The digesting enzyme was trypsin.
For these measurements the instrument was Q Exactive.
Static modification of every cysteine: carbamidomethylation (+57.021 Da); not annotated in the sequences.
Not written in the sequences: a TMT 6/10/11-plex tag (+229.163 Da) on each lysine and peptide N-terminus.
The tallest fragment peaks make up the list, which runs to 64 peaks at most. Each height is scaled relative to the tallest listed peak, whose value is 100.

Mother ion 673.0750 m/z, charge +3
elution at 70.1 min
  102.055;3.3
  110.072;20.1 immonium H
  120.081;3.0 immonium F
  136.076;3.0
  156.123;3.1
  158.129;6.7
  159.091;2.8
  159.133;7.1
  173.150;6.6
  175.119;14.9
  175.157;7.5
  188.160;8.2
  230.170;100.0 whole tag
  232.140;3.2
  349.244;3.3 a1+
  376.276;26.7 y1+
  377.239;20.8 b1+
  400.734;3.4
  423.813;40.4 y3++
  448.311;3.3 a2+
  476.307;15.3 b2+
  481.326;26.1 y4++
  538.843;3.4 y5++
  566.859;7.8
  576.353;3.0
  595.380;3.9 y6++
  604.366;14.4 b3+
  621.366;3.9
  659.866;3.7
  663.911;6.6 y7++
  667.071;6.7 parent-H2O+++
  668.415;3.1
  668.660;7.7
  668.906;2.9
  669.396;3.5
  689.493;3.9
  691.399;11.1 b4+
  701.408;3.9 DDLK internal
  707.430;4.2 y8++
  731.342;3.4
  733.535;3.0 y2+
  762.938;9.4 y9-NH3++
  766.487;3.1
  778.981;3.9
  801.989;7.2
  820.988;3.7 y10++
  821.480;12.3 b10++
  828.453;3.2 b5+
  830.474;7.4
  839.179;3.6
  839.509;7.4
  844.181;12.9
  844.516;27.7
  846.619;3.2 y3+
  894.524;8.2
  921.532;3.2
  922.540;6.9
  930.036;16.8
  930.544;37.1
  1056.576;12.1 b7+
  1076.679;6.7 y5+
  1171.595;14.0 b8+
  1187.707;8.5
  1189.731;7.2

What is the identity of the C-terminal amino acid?
K = lysine.

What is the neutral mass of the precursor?
2016.203 Da; that is (m/z − 1.00728) times 3.

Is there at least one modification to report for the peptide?
Nope.

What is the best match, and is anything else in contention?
{"FVQSHLDDLKK": 0.99}

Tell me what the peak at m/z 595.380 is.
Ion y6++ is the peak at m/z 595.380: the last 6 residues (LDDLKK), charge 2+.

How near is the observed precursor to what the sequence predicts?
The error is +2.7 ppm relative to the theoretical m/z of 673.0732.

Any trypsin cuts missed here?
Yes; the enzyme missed 1, after K10.